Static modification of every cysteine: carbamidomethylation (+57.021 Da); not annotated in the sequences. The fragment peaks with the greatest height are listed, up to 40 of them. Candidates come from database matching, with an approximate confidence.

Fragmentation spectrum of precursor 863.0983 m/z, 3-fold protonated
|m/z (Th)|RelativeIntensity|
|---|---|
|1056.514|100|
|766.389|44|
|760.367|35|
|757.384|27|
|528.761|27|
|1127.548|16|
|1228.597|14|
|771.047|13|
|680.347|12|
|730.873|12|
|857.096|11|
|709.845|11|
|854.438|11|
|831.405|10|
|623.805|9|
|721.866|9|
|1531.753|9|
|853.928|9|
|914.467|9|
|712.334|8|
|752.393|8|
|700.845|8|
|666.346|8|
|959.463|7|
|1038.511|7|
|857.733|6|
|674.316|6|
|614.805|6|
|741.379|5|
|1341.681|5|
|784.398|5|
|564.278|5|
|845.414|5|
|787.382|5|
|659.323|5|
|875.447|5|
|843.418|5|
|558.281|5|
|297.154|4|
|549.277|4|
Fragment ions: y(7) = 760.367, y(8) = 831.405, y(10) = 959.463, y(11) = 1056.514, y(11)^2 = 528.761, y(12) = 1127.548, y(12)^2 = 564.278, y(13) = 1228.597, y(13)^2 = 614.805, y(14) = 1341.681, b(7) = 787.382, b(10)^2 = 558.281, b(11)^2 = 623.805, b(12)^2 = 680.347, b(13)^2 = 730.873, b(14) = 1531.753, b(14)^2 = 766.389, b(16)^2 = 843.418, b(18)^2 = 914.467, y(11)-18 = 1038.511, y(16)-18^2 = 784.398, b(10)-18^2 = 549.277, b(13)-18^2 = 721.866, b(14)-18^2 = 757.384, parent-18^3 = 857.096, int APGA = 297.154
Sequence: GRDCGKIQSLMLTAPGAAPGEVCAK
Estimated probability: 0.90
Lower-ranked matches: n/a
PTMs: only the fixed ones
Formula: C107H183N33O35S3
Error: +0.5 ppm
Explained intensity: 79%
Observed mass: 2586.273 Da

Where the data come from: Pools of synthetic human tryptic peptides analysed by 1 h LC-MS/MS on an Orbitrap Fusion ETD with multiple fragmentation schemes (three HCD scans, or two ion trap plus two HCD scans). Conditions of this sample: run type: standard. Fragmentation method: HCD. Sample: chemically synthesised peptides.